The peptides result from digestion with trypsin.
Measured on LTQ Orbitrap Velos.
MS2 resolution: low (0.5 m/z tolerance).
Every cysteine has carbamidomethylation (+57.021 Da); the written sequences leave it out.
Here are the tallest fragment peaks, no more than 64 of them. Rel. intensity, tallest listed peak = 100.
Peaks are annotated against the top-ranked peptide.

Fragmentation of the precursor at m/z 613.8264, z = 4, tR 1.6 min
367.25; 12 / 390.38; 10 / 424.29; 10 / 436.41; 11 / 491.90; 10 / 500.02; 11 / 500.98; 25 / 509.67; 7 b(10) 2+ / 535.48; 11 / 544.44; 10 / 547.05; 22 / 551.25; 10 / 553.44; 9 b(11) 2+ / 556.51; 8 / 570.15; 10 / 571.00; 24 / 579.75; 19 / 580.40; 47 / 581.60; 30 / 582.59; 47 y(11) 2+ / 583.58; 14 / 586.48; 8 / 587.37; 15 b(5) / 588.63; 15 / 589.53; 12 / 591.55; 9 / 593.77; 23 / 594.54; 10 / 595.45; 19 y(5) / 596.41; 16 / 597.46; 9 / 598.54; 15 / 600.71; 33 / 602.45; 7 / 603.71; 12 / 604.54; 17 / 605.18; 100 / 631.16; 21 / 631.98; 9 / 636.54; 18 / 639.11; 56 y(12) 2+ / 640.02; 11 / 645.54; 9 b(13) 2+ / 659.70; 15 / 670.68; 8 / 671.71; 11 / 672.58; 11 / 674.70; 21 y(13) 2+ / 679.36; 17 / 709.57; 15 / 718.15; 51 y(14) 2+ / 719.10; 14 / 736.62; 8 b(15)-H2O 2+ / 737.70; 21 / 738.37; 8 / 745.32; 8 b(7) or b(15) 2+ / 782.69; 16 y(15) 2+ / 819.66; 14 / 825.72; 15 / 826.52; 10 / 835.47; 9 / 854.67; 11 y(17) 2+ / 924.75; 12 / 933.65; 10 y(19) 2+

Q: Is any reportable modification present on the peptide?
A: The answer is yes: oxidation on M3.

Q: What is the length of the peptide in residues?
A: The peptide has 24 residues.

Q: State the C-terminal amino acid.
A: R = arginine.

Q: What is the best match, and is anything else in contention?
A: RPM[+15.9949]SVGTGSESAIAEALLAHLGLR
Probability: 0.99

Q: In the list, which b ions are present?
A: b5, b10, b11 and b13.